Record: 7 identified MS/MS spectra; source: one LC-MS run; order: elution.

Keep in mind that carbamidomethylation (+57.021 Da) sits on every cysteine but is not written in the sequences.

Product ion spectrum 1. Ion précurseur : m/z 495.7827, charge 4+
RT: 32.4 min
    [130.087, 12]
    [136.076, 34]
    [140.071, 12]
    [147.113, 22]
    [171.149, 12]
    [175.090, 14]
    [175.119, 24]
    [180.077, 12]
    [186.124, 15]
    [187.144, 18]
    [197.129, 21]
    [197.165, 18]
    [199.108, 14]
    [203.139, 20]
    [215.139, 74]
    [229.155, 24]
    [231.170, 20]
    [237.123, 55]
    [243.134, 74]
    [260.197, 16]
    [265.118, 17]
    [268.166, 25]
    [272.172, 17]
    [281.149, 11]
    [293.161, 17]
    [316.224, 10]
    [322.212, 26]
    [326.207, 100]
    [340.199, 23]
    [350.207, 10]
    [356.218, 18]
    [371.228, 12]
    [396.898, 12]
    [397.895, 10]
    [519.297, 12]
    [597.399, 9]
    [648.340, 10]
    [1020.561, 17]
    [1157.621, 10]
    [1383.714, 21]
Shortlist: {"KLELLPEHTQLSYRPR": "good, 90%"}
Share of listed intensity explained: 16% | Protein: Neutrophil cytosol factor 2 (NCF2, F6T8Y6) | Residues: 382-397
Peak labels: {"136.076": "immonium Y", "175.119": "y1", "1383.714": "y11", "1020.561": "y8", "272.172": "y2", "371.228": "b3", "1157.621": "y9", "597.399": "b5"}

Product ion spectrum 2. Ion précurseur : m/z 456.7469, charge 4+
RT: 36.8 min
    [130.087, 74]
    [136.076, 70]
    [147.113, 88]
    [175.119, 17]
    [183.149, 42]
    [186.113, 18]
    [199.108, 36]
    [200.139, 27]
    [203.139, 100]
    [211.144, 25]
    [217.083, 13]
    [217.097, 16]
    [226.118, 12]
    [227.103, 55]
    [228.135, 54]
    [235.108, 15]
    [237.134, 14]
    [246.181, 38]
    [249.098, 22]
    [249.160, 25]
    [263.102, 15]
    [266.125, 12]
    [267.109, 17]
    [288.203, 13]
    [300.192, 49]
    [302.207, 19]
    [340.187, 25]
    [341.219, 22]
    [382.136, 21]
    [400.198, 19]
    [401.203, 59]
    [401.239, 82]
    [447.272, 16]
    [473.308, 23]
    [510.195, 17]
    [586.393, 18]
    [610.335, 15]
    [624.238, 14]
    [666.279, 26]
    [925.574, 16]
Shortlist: {"FDEHQNKPEILNLVK": "good, 90%"}
Share of listed intensity explained: 30% | Protein: Collagen alpha-3(VI) chain (COL6A3, A0A5F5PTP6) | Residues: 996-1010
Peak labels: {"147.113": "y1", "130.087": "y1-17", "246.181": "y2", "340.187": "int(PEI)", "473.308": "y4", "341.219": "int(ILN)", "382.136": "int(DEH)", "586.393": "y5", "510.195": "int(DEHQ)", "925.574": "y8", "263.102": "b2", "235.108": "a2"}

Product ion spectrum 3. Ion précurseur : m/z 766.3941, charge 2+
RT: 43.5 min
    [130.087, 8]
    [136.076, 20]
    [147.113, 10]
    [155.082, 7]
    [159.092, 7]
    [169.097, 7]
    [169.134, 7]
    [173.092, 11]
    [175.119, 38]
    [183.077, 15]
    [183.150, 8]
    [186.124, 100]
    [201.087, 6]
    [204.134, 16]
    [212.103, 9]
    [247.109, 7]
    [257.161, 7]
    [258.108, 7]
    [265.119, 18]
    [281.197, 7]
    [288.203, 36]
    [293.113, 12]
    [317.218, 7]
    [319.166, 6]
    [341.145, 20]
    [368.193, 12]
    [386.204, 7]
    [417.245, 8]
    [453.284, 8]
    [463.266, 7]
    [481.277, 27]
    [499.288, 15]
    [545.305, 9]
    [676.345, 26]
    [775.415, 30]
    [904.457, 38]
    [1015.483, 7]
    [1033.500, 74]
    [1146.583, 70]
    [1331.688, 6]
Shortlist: {"EAGKLEEVMQELR": "firm, 99%"}
Share of listed intensity explained: 74% | Protein: Coronin (CORO1B, F7CVF5) | Residues: 428-440
Peak labels: {"186.124": "int(GK)", "1033.500": "y8", "1146.583": "y9", "904.457": "y7", "175.119": "y1", "288.203": "y2", "775.415": "y6", "481.277": "b5-18", "676.345": "y5", "183.077": "b2-18", "499.288": "b5", "368.193": "b4-18", "173.092": "a2", "545.305": "y4", "417.245": "y3", "257.161": "int(AGK)", "258.108": "b3", "1015.483": "y8-18", "386.204": "b4", "1331.688": "y11", "201.087": "b2"}

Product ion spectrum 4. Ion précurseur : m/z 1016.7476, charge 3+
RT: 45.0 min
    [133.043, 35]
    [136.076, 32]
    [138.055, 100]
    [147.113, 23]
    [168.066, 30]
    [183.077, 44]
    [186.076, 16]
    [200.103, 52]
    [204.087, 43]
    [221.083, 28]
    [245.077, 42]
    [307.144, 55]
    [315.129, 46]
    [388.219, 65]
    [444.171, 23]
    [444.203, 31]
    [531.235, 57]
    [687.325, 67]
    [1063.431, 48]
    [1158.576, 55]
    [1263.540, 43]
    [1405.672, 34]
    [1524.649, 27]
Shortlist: {"AQDEFECANGECINFSLTCDGVSHCK": "good, 90%"}
Share of listed intensity explained: 59% | Protein: Prolow-density lipoprotein receptor-related protein 1 (LRP1, F6PMY4) | Residues: 2543-2568
Peak labels: {"687.325": "y6", "531.235": "y4", "307.144": "y2", "200.103": "b2", "1063.431": "y9", "315.129": "b3", "183.077": "b2-17", "1263.540": "y11", "245.077": "int(DE)", "133.043": "immonium C(cam)", "444.203": "y3", "1524.649": "y13", "444.171": "b4", "147.113": "y1"}

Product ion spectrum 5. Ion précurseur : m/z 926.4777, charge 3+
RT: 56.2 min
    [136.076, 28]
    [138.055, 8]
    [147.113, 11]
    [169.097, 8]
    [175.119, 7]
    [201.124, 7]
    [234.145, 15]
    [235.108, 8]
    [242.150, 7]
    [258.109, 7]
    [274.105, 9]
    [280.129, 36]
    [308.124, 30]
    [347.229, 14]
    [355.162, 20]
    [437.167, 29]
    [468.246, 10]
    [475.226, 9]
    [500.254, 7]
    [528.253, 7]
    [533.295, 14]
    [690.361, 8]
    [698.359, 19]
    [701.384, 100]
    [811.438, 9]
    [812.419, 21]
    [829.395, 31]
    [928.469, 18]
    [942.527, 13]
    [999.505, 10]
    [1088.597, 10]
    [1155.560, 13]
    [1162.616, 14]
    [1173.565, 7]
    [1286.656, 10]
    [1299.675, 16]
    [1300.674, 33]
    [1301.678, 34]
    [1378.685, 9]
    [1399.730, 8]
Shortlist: {"NRQEGLMVASSLLSEGYLQPAGELSK": "firm, 99%"}
Share of listed intensity explained: 71% | Protein: Pleckstrin (PLEK, A0A9L0T257) | Residues: 182-207
Peak labels: {"701.384": "y7", "829.395": "b7", "437.167": "int(SEGY)", "136.076": "immonium Y", "812.419": "y8-17", "355.162": "int(PAGE)", "698.359": "b6", "928.469": "b8", "234.145": "y2", "347.229": "y3", "1162.616": "y11", "533.295": "y5", "942.527": "y9", "1155.560": "b11-18", "147.113": "y1", "468.246": "int(PAGEL)", "999.505": "b9", "1286.656": "b12", "1378.685": "y13", "811.438": "y8-18", "274.105": "int(SEG)", "1399.730": "b13", "169.097": "int(PA)", "201.124": "int(SL)", "258.109": "int(QE)", "242.150": "int(LQ)", "500.254": "b9^2+", "1173.565": "b11", "528.253": "b4"}

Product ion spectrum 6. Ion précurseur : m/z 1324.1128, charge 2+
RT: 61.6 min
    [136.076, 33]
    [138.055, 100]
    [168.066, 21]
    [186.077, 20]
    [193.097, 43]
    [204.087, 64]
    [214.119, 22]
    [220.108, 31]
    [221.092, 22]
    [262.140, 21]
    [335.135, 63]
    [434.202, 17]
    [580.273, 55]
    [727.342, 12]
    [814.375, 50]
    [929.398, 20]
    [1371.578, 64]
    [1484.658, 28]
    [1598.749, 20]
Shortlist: {"GYNVETDASIILGQEQDSFGGGFDK": "good, 90%"}
Share of listed intensity explained: 64% | Protein: Pentraxin family member (CRP, F6PZG1) | Residues: 141-165
Peak labels: {"1371.578": "y13", "335.135": "b3", "580.273": "y6", "814.375": "y8", "193.097": "a2", "136.076": "immonium Y", "1484.658": "y14", "221.092": "b2", "214.119": "int(NV)", "262.140": "y2", "929.398": "y9", "434.202": "b4", "727.342": "y7"}

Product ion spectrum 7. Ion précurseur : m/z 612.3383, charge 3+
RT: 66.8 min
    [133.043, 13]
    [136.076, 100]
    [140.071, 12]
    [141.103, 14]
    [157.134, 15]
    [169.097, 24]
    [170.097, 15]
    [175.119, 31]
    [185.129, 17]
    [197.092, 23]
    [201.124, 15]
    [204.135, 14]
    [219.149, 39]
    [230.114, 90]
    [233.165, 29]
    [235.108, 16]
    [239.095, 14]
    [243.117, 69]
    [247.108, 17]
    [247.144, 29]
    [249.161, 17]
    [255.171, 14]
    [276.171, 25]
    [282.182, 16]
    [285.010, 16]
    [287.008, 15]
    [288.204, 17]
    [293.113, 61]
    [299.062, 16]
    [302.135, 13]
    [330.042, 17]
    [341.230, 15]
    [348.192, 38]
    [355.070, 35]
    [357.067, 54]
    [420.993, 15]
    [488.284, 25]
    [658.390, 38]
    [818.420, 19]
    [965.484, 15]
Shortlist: {"LAYLQPALFCGLAELR": "firm, 99%"}
Share of listed intensity explained: 32% | Protein: Insulin-like growth factor-binding protein complex acid labile subunit (IGFALS, A0A3Q2LBE4) | Residues: 444-459
Peak labels: {"136.076": "immonium Y", "348.192": "b3", "658.390": "y6", "175.119": "y1", "488.284": "y4", "818.420": "y7", "288.204": "y2", "185.129": "b2", "282.182": "int(PAL)", "965.484": "y8", "157.134": "a2", "133.043": "immonium C(cam)"}

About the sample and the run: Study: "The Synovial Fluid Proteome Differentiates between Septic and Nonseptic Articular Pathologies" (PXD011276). This sample is of Equus caballus origin. The protease here was trypsin. Acquisition instrument: Q Exactive.